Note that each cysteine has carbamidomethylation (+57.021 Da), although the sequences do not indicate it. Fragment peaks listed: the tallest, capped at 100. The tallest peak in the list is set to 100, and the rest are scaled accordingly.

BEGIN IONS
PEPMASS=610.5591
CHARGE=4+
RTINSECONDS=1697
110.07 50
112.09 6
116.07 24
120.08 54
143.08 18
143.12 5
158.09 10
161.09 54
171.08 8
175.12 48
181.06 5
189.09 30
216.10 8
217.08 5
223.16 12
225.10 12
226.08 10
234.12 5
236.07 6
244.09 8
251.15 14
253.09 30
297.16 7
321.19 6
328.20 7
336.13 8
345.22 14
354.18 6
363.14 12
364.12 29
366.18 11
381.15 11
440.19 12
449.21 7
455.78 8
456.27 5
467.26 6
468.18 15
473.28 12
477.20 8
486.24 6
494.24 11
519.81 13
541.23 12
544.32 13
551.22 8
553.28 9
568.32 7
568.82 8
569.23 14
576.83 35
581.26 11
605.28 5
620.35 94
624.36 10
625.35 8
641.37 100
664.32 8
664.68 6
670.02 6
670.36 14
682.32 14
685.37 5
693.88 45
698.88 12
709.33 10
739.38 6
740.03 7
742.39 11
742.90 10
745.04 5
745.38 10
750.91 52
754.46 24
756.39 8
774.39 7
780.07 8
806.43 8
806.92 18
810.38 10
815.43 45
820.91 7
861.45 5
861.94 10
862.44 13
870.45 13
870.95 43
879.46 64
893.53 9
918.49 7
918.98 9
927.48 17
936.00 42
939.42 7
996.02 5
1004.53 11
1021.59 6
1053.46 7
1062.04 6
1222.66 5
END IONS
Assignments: 110.07 (imm. H) | 112.09 (imm. R-NH3) | 120.08 (imm. F) | 158.09 (y1-NH3) | 161.09 (a2) | 171.08 (b2-H2O) | 175.12 (y1) | 189.09 (b2) | 216.10 (int(SQ)) | 223.16 (int(HL-CO)) | 225.10 (int(DH-CO)) | 244.09 (int(QD)) | 251.15 (int(HL)) | 253.09 (int(DH)) | 297.16 (int(PAQ)) | 321.19 (y6++) | 328.20 (y3-NH3) | 345.22 (y3) | 354.18 (int(PAQG)) | 366.18 (int(DHL)) | 381.15 (int(QDH)) | 455.78 (y8++) | 467.26 (int(PAQGI)) | 468.18 (int(SQDH)) | 473.28 (y4) | 486.24 (int(SNQR)) | 494.24 (int(QDHL)) | 519.81 (y9++) | 541.23 (a5) | 544.32 (y5) | 551.22 (b5-H2O) | 568.32 (y10-NH3++) | 568.82 (y10-NH3++ isotope) | 569.23 (b5) | 576.83 (y10++) | 620.35 (y11++) | 641.37 (y6) | 670.02 (y17+++) | 682.32 (b6) | 685.37 (y12-NH3++) | 693.88 (y12++) | 742.39 (y13-NH3++) | 750.91 (y13++) | 754.46 (y7) | 780.07 (y20+++) | 806.43 (y14-H2O++) | 806.92 (y14-NH3++) | 810.38 (b7) | 815.43 (y14++) | 870.45 (y15-H2O++) | 870.95 (y15-NH3++) | 879.46 (y15++) | 893.53 (y8-NH3) | 927.48 (y16-NH3++) | 936.00 (y16++) | 939.42 (b8) | 996.02 (y17-NH3++) | 1004.53 (y17++) | 1021.59 (y9-NH3) | 1053.46 (b9) | 1062.04 (y18++) | 1222.66 (y11-NH3)
Plausible peptides:
  TSQDHLQENFSNQRIPAQGIR (0.99)
Modifications: none; Calculated mass: 2438.2051 Da; Precursor error: +0.9 ppm; Intensity explained: 78%; Order not shown by the fragments: G19-I20

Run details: Conditions of this sample: run type: standard. Precursors were fragmented using HCD. These are synthetic peptides, not a digest.